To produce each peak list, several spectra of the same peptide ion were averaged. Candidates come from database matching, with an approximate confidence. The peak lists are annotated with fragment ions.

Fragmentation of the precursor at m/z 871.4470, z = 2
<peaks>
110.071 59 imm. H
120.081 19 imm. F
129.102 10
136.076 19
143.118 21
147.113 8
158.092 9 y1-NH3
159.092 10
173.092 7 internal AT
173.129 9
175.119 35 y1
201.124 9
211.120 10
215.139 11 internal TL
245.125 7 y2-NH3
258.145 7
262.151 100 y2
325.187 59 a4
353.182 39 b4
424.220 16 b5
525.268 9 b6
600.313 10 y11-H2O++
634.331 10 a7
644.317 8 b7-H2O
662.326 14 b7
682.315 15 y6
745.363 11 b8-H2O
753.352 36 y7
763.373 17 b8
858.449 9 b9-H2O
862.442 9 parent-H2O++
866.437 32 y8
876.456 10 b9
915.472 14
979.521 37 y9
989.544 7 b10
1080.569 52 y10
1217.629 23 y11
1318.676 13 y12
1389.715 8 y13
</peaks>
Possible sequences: {"Q[-17.0265]AGIATHTLIASAFDSR": "high, 99%"}
Modifications: cyclisation to pyroglutamate on Q1
Theoretical neutral mass: 1740.8795 Da
Intensity explained: 86%
Bonds covered: 10 of 16
Order taken from the database: Q1-I4, S12-D15

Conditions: The origin of the sample is Escherichia coli. Acquired with HCD fragmentation.